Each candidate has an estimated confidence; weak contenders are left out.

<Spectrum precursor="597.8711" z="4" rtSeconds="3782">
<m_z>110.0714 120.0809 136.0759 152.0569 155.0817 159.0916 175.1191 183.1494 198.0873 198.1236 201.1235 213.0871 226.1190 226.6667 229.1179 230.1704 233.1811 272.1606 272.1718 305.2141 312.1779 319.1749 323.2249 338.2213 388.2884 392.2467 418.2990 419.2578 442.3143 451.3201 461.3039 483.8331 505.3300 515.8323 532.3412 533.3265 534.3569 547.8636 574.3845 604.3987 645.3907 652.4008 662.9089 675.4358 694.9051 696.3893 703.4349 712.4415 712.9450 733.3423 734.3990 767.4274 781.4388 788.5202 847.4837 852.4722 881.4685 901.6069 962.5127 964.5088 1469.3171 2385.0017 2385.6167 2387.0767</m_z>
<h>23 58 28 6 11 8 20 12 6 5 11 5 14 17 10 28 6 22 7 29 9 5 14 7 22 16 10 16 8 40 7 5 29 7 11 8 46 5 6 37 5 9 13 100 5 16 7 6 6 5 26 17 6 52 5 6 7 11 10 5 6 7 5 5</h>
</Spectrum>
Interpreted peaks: y1 at 451.3201; y2++ at 442.3143; y3++ at 515.8323; y6++ at 694.9051; b1 at 392.2467; b2 at 505.3300; b3 at 604.3987; b4 at 675.4358; b5 at 788.5202; b6 at 901.6069; y3-CH4SO++ at 483.8331; y6-CH4SO++ at 662.9089; intact tag at 305.2141
Peptide candidates:
  [+304.2071]-SLVALLVETQM[+15.9949]K[+304.2071]K[+304.2071]	secure
Calculated monoisotopic mass: 2387.4643 Da; Matched intensity: 36%; Bond coverage: 10 of 12; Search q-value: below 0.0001; Measured neutral mass: 2387.455 Da

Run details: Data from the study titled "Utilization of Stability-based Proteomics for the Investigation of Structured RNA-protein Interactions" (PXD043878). The origin of the sample is Homo sapiens. Digestion: trypsin. Spectra were recorded on Orbitrap Exploris 480 using HCD fragmentation.